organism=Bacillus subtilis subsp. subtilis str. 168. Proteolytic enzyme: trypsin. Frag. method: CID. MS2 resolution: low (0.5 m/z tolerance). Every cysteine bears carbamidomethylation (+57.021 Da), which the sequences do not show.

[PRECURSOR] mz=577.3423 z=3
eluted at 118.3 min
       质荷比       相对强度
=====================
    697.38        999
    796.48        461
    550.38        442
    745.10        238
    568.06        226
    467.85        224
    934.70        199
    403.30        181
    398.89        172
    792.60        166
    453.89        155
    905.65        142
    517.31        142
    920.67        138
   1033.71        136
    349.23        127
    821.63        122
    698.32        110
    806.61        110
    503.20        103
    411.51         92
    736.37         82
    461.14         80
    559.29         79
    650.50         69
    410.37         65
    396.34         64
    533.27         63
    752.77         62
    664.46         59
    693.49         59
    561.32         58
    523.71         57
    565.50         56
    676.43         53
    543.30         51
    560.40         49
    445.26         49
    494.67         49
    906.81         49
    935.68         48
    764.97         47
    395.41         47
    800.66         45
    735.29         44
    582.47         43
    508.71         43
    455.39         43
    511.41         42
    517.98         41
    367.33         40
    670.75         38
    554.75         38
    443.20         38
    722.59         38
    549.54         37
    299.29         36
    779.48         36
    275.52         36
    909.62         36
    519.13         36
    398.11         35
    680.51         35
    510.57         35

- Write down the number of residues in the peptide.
  It has 15 residues.

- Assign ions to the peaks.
  y5^2 = 349.23; y6^2 = 398.89; y3 = 403.30; b8^2 = 411.51; y7^2 = 455.39; b9^2 = 467.85; b10^2 = 517.31; y4 = 550.38; b12^2 = 664.46; y5 = 697.38; y5 13C = 698.32; y13^2 = 745.10; y6-17 = 779.48; y6 = 796.48; b8 = 821.63; y7 = 909.62; b9 = 934.70; b9 13C = 935.68; b10 = 1033.71

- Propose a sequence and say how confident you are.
  IKPLALNALVFFNNR
Confidence: near certain, 99%

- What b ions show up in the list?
  b8, b9, b10 and b12.

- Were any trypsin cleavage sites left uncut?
  Zero.

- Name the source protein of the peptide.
  Inosose isomerase (iolI, P42419), residues 60 to 74.